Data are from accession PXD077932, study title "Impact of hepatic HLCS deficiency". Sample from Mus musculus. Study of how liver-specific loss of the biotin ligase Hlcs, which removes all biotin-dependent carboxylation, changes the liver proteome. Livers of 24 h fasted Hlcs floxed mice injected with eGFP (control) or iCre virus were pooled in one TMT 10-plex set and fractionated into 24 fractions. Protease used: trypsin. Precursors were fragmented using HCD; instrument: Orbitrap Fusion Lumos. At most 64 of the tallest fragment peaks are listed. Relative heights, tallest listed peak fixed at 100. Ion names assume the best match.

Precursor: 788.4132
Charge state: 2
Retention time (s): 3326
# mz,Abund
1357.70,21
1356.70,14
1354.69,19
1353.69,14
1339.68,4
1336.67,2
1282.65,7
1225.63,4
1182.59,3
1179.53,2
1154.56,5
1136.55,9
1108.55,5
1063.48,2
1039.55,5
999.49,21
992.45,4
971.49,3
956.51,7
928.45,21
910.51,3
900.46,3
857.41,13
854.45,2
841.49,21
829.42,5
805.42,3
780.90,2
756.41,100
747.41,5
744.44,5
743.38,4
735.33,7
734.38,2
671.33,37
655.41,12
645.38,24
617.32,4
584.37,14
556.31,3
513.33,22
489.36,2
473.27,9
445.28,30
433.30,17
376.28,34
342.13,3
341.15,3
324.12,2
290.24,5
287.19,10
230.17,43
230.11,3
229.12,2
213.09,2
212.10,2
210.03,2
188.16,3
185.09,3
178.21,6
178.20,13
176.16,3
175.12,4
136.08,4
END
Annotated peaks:
mz,ion
376.28,y1 +K[TMT6plex]
513.33,y2 +H
584.37,y3 +A
655.41,y4 +A
841.49,y5 +W
956.51,y6 +D
287.19,b1 +[TMT6plex]-G
473.27,b2 +W
735.33,b4 +M[Oxidation]D
992.45,b6 +WA
1063.48,b7 +A
1039.55,y7-CH4SO
1225.63,y8-CH4SO
556.31,b3-CH4SO
671.33,b4-CH4SO
857.41,b5-CH4SO
928.45,b6-CH4SO
999.49,b7-CH4SO
1136.55,b8-CH4SO
445.28,a2
756.41,precursor-CH4SO++
230.17,intact tag
Interpretation: [TMT6plex]-GWM[Oxidation]DWAAHK[TMT6plex] (99%)
Modified residues: a TMT 6/10/11-plex tag on the N-terminus, oxidation on M3 and a TMT 6/10/11-plex tag on K9
Elemental formula: C67[13C]8H108N16[15N]2O17S
Theoretical neutral mass: 1574.8070 Da
Matched intensity: 64%
Cleavages seen: 8 of 8
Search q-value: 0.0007
Order not shown by the fragments: none